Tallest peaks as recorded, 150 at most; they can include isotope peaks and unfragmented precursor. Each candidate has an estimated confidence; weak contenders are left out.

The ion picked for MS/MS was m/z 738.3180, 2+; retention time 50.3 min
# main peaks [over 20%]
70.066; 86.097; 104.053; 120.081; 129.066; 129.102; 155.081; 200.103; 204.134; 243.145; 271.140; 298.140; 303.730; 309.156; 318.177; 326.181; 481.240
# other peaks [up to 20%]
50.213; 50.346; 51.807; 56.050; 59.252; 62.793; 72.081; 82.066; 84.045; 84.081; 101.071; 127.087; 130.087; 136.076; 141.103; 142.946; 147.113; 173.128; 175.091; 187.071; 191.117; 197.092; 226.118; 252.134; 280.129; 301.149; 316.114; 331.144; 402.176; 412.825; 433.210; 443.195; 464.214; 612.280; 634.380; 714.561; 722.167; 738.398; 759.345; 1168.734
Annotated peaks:
  147.113 y1+ +K
  204.134 y2+ +G
  318.177 y3+ +N
  481.240 y4+ +Y
  612.280 y5+ +M
  759.345 y6+ +F
  129.066 b2+ +AG
  200.103 b3+ +A
  271.140 b4+ +A
  402.176 b5+ +M
  129.102 y1-H2O+
  130.087 y1-NH3+
  301.149 y3-NH3+
  464.214 y4-NH3+
  101.071 a2+
  243.145 a4+
  187.071 GE internal
  316.114 GEE internal
  331.144 GAAM internal
  84.045 Imm-E-H2O
  84.081 Imm-K-NH3
  104.053 Imm-M
  120.081 Imm-F
  136.076 Imm-Y
Interpretation: AGAAMGEEFMYNGK
Conf.: 0.99
Other possibilities: -
Monoisotopic mass: 1474.6221 Da
Mass error: -0.4 ppm
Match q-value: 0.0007
Species: Fructobacillus tropaeoli
Precursor neutral mass: 1474.621 Da
Peptide ends: one end was not made by the enzyme

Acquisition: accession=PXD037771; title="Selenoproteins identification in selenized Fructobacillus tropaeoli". Organism(s): Fructobacillus tropaeoli. The study examines how the lactic acid bacterium Fructobacillus tropaeoli CRL 2034 makes selenoproteins. Cells were grown with 0 or 5 ppm selenium, and their cell-free extracts were separated by size-exclusion chromatography with selenium detection by ICP-MS. The main selenium peak was then digested and analysed by shotgun proteomics. The sample: strain: CRL 2034; material: cell-free extract; medium: MRSf; time: 24 h growth; extract: size-exclusion chromatography selenium peak fraction, trypsin digest. The peptides result from digestion with trypsin. The measurements used Q Exactive HF as the mass spectrometer and HCD for fragmentation.